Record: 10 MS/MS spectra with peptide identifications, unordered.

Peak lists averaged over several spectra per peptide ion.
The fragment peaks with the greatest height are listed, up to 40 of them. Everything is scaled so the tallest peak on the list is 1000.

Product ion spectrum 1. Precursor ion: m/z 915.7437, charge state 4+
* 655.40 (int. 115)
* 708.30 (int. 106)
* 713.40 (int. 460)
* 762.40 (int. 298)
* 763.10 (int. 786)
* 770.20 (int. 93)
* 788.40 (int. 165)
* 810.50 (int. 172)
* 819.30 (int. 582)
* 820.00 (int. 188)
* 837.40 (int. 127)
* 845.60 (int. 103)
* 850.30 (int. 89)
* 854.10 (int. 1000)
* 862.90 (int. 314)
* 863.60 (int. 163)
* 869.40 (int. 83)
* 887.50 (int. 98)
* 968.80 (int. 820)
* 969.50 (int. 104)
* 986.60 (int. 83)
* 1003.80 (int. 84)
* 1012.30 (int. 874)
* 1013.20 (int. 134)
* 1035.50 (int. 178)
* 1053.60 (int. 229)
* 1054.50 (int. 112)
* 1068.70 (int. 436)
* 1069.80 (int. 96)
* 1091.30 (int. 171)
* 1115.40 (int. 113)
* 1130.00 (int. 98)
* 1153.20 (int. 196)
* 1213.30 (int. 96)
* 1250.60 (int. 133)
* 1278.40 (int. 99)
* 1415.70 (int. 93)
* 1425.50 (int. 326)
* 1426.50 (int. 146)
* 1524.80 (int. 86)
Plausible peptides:
1. LDELLADSNIELVVISLPPNVHYEVVSQALNAGK, fairly confident, 90%
Peak identities:
ion	m/z
b6	655.40
y13++	708.30
b14++	763.10
b7 or y8-H2O	770.20
y8	788.40
y16++	863.60
y9-H2O	869.40
y9	887.50
y18++	968.80
y10-NH3	969.50
y10	986.60
y19++	1012.30
y20++	1068.70
y11	1115.40
y12	1278.40
y13	1415.70
b13	1425.50
b13 isotope	1426.50
b14	1524.80

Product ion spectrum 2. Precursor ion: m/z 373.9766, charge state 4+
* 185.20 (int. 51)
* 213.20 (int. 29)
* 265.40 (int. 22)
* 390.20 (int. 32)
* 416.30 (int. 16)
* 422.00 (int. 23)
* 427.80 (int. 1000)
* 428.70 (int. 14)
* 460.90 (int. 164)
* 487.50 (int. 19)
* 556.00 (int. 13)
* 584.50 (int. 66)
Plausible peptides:
1. LVLGHDSLELIRK, confident, 99%
Peak identities:
ion	m/z
a2	185.20
b2	213.20
y4++	265.40
y10+++	390.20
y3	416.30
y11+++	427.80
y12+++	460.90
y10++	584.50

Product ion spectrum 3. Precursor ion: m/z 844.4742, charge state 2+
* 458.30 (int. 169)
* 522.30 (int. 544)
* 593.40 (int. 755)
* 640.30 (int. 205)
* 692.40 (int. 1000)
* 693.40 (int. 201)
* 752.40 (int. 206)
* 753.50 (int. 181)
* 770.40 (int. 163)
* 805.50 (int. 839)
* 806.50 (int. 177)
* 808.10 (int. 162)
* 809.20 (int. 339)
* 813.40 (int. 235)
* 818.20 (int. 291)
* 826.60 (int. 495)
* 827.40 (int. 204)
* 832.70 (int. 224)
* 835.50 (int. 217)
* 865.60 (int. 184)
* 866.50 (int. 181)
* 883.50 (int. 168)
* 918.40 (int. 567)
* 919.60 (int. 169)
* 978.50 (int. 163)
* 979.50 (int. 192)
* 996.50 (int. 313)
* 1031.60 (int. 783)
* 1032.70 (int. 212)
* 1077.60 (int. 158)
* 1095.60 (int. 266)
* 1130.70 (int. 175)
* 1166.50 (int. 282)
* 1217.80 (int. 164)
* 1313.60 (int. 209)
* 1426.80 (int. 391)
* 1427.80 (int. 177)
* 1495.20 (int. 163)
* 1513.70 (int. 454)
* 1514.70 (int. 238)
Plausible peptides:
1. LNGADSVLLIVAM(+15.99)LSR, confident, 99%
Peak identities:
ion	m/z
y4	522.30
y5	593.40
b7-NH3	640.30
y6	692.40
y6 isotope	693.40
b8-H2O	752.40
b8	770.40
y7	805.50
y7 isotope	806.50
precursor-H2O++	835.50
b9	883.50
y8	918.40
y8 isotope	919.60
b10-H2O	978.50
b10-NH3	979.50
b10	996.50
y9	1031.60
y9 isotope	1032.70
b11-H2O	1077.60
b11	1095.60
y10	1130.70
b12	1166.50
y11	1217.80
b13	1313.60
b14	1426.80
b14 isotope	1427.80
b15	1513.70
b15 isotope	1514.70

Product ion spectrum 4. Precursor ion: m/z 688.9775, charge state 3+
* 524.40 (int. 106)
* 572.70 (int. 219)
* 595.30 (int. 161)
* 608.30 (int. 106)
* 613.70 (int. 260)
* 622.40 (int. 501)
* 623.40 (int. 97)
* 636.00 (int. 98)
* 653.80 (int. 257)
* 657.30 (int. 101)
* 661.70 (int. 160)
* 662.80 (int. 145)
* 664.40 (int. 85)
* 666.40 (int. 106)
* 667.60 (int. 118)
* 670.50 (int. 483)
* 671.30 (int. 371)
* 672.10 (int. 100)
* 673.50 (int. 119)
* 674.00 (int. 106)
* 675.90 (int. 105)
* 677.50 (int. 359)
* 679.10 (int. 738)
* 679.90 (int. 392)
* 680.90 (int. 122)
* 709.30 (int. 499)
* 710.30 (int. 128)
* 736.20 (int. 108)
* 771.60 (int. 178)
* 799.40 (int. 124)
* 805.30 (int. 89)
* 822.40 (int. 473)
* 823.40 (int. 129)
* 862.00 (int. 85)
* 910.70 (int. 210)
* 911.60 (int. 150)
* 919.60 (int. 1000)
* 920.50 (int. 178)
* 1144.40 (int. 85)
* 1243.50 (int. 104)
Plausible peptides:
1. NLDEEHYNEVLNAM(+15.99)TEK, confident, 99%
Peak identities:
ion	m/z
y4	524.40
b9++	572.70
y5	595.30
b10++	622.40
y11++	664.40
b11++	679.10
y6	709.30
y6 isotope	710.30
b12++	736.20
b13++	771.60
y7-NH3	805.30
y7	822.40
y7 isotope	823.40
y14++	862.00
y15++	919.60
b9	1144.40
b10	1243.50

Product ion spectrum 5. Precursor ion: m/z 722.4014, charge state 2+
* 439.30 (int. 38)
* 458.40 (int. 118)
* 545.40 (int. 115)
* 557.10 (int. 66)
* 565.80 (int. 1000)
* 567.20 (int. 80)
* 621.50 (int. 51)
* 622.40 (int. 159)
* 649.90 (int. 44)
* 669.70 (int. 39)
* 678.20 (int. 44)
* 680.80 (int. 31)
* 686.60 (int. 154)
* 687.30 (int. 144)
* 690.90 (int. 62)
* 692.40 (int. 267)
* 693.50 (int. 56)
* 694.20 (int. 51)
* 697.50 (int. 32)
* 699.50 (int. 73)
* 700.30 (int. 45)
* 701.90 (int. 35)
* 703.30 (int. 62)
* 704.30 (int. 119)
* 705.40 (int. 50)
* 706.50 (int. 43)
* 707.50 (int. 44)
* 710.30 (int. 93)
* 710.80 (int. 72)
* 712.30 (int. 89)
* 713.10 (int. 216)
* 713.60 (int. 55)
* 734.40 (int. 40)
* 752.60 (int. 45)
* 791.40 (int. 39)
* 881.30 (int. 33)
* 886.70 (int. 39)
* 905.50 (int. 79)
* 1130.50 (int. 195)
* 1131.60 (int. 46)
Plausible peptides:
1. LSIPQNVFSPSVR, confident, 99%
Peak identities:
ion	m/z
y4	458.40
y5	545.40
y10++	565.80
y11++	622.40
y6	692.40
y6 isotope	693.50
precursor-H2O++	713.60
b7-H2O	734.40
b7	752.60
y7	791.40
y8	905.50
y10	1130.50
y10 isotope	1131.60

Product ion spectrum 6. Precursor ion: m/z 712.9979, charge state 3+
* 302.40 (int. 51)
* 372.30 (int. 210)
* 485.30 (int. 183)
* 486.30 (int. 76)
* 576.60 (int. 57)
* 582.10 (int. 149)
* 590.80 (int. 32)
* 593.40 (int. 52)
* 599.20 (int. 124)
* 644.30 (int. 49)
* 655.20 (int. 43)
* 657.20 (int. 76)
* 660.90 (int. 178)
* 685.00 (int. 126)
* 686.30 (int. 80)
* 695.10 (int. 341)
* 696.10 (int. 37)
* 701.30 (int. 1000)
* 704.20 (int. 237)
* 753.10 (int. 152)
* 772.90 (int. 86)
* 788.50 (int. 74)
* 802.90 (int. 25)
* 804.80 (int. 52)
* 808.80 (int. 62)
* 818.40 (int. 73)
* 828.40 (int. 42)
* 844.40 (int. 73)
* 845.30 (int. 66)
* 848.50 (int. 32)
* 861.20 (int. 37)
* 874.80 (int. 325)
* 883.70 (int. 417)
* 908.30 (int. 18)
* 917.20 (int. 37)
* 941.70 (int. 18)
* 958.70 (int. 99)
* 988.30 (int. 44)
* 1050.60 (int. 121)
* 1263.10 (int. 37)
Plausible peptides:
1. QTTDFSGQNAENGSTNLPQK, fairly confident, 90%
Peak identities:
ion	m/z
y3	372.30
y4	485.30
y4 isotope	486.30
b5	593.40
y5	599.20
y13++	701.30
y15++	772.90
y8	844.40
b8-NH3	848.50
b17-H2O++	874.80
b17++	883.70
y9	958.70
b10	1050.60

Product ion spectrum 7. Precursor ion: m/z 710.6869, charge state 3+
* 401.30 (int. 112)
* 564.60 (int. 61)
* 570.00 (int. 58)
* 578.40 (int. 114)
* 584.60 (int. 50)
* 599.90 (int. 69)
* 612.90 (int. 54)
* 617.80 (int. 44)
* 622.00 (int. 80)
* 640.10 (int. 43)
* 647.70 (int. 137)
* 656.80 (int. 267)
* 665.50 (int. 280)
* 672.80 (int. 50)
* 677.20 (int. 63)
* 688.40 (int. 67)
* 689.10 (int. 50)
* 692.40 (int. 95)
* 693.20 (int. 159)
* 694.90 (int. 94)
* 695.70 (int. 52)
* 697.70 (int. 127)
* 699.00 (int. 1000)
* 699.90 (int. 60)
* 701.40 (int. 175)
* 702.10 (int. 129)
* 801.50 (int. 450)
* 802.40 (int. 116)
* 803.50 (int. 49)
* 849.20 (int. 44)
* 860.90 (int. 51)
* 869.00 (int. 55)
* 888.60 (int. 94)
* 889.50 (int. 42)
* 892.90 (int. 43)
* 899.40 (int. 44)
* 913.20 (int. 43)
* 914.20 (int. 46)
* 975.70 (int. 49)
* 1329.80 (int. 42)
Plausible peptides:
1. SFLSDHNIQLSSPAAQESAK, fairly confident, 90%
Peak identities:
ion	m/z
b7++ or y8++	401.30
b10++	578.40
y12-H2O++	599.90
b11-H2O++	612.90
b11++	622.00
y13++ or b12++	665.50
y8 or b7	801.50
y9	888.60
y9 isotope	889.50
y10	975.70

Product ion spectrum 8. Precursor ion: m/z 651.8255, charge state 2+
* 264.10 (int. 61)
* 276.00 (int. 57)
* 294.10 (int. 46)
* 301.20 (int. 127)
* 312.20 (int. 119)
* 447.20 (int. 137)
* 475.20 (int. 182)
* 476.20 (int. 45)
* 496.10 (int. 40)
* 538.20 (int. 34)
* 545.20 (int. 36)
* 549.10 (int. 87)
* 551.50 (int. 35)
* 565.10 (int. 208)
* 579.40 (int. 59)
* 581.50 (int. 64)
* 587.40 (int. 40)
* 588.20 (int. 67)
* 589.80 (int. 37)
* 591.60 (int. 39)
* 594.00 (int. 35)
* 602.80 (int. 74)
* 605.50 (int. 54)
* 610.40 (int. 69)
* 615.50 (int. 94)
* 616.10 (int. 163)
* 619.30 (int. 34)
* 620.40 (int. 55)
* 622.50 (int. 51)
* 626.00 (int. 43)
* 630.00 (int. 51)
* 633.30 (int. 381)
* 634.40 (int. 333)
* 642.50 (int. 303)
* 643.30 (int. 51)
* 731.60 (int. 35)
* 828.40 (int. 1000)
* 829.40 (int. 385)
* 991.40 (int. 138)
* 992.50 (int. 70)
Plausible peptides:
1. SSHYPGEVVATR, confident, 99%
Peak identities:
ion	m/z
y2	276.00
b3-H2O	294.10
b3	312.20
a4	447.20
b4	475.20
b4 isotope	476.20
y5	545.20
y10++ or b11++	565.10
precursor-H2O++	642.50
y8	828.40
y8 isotope	829.40
y9	991.40
y9 isotope	992.50

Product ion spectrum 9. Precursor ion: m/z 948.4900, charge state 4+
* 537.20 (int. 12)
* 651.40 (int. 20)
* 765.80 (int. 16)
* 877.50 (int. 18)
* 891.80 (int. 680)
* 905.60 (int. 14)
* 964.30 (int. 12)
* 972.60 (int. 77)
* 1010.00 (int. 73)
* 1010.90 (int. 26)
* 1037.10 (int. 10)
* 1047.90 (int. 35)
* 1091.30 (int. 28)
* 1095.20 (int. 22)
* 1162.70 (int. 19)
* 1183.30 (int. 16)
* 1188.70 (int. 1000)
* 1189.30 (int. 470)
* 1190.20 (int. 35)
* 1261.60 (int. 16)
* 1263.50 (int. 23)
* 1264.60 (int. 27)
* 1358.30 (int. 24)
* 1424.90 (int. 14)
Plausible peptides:
1. NIPALAALISIWYSDFFGAQTHLVAPYDQYLHR, fairly confident, 90%
Peak identities:
ion	m/z
b7	651.40
b9	877.50
y25+++	1010.00
y8	1091.30
y28+++	1095.20
y31+++	1188.70
y10	1261.60
b12	1263.50
y21++	1264.60

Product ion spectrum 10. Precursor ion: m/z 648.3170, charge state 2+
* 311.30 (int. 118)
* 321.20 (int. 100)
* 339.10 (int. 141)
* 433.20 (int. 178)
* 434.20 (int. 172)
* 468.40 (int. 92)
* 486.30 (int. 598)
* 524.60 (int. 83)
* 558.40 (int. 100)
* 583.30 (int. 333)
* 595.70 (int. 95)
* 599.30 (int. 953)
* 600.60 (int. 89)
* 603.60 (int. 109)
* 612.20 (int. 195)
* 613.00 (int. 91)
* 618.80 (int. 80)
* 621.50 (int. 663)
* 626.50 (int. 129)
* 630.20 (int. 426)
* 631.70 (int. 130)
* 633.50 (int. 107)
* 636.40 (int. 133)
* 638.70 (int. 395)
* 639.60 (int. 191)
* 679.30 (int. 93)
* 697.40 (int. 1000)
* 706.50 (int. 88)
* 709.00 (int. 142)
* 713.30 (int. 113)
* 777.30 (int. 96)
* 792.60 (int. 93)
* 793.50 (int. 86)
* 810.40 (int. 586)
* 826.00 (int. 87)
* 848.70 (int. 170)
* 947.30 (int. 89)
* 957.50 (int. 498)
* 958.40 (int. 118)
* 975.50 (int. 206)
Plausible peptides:
1. Q(-17.03)NIFLNDFSSK, confident, 99%
Peak identities:
ion	m/z
a3	311.30
y3 or b3-H2O	321.20
b3	339.10
y4	468.40
b4	486.30
y5	583.30
b5	599.30
y6-H2O	679.30
y6	697.40
b6	713.30
y7	810.40
y8	957.50
y8 isotope	958.40
b8	975.50

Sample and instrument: Sample from Schizosaccharomyces pombe. MS2 fragmentation method: CID. Expect fragment mass errors of up to 0.5 m/z.